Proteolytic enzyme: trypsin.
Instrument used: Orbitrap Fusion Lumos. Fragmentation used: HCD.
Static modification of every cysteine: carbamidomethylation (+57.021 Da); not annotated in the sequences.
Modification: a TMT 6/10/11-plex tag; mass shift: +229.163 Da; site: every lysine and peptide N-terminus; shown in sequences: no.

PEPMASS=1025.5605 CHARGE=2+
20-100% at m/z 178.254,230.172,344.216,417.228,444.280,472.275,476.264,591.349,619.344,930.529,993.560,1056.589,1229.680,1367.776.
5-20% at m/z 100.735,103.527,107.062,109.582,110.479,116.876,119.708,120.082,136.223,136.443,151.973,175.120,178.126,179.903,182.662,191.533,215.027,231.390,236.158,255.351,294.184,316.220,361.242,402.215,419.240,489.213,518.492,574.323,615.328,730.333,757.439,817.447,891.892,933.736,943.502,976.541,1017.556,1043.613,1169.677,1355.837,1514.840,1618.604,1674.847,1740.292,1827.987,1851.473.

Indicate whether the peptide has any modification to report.
Yes, it is modified: oxidation on M12.

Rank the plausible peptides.
#1 NQFPTLLGEVVM[Oxidation]GPFR - 99%

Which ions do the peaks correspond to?
120.082 -> Imm-F; 175.120 -> y1; 230.172 -> whole tag; 316.220 -> a1; 344.216 -> b1; 402.215 -> y3-NH3; 419.240 -> y3; 444.280 -> a2; 472.275 -> b2; 476.264 -> y4; 591.349 -> a3; 619.344 -> b3; 757.439 -> y7-CH4SO; 817.447 -> b5; 930.529 -> b6; 943.502 -> y9-CH4SO; 993.560 -> parent-CH4SO^2; 1043.613 -> b7; 1056.589 -> y10-CH4SO; 1169.677 -> y11-CH4SO; 1229.680 -> b9; 1367.776 -> y13-CH4SO; 1514.840 -> y14-CH4SO

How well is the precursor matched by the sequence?
Calculated m/z 1025.5533 implies an error of +7.0 ppm.

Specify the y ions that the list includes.
y1, y3 and y4.

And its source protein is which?
Stage 0 sporulation protein A homolog (Dhaf_1005, B8FYH8), residues 123 to 138.

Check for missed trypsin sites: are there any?
No site was missed.